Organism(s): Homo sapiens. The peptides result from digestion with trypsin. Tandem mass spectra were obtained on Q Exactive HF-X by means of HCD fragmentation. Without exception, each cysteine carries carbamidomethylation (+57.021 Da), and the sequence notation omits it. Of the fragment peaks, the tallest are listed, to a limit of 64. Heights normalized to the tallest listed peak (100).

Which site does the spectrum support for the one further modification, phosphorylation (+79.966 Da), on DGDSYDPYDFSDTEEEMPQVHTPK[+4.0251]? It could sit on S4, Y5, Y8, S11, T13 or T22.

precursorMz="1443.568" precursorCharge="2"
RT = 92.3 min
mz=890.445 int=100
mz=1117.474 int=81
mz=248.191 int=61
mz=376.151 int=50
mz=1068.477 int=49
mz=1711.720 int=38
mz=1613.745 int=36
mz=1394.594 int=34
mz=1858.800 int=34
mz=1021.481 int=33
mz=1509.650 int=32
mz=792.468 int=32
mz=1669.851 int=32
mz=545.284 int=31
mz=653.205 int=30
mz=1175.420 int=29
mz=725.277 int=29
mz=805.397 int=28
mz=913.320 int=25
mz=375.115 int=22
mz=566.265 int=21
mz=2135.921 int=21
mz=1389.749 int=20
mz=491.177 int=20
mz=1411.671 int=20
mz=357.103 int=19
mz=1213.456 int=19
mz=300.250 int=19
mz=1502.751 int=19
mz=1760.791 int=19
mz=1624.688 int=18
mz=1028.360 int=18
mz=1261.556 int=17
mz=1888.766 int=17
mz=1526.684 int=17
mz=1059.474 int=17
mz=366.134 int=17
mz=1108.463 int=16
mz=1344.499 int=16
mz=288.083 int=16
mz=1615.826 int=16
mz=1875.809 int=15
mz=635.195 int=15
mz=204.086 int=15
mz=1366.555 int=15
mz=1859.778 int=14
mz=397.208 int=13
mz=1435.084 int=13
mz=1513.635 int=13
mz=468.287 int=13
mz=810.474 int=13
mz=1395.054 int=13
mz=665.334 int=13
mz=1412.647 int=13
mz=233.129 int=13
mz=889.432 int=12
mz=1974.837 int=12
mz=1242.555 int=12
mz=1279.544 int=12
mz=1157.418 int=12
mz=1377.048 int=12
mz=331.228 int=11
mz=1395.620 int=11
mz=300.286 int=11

The modification is on T22: DGDSYDPYDFSDTEEEMPQVHT[+79.9663]PK[+4.0251]. Modification at T22 explains y4 at 566.265, y7 at 890.445 and y8 at 1021.481; modification at T13 does not. y7 at 890.445, y8 at 1021.481 and y12 at 1509.650 can be matched with the modification on T22, but not with it on S11. y7 at 890.445, y14 at 1711.720 and y15 at 1858.800: consistent with T22, not with Y8.

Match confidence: 0.99
Assigned peaks:
y2: 248.191
y4: 566.265
y5: 665.334
y7: 890.445
y8: 1021.481
y12: 1509.650
y13: 1624.688
y14: 1711.720
y15: 1858.800
y18++: 1117.474
b3: 288.083
b4: 375.115
b6: 653.205
b8: 913.320
b9: 1028.360
b10: 1175.420
y3-H3PO4: 331.228
y4-H3PO4: 468.287
y7-H3PO4: 792.468
y10-H2O: 1261.556
y12-H3PO4: 1411.671
y14-H3PO4: 1613.745
y18-H3PO4++: 1068.477
y18-H2O++: 1108.463
y23-H2O++: 1377.048
b4-H2O: 357.103
b6-H2O: 635.195
b10-H2O: 1157.418
prec-H3PO4++: 1394.594
YDP internal: 376.151
DPYD internal: 491.177
PYDFSD internal: 725.277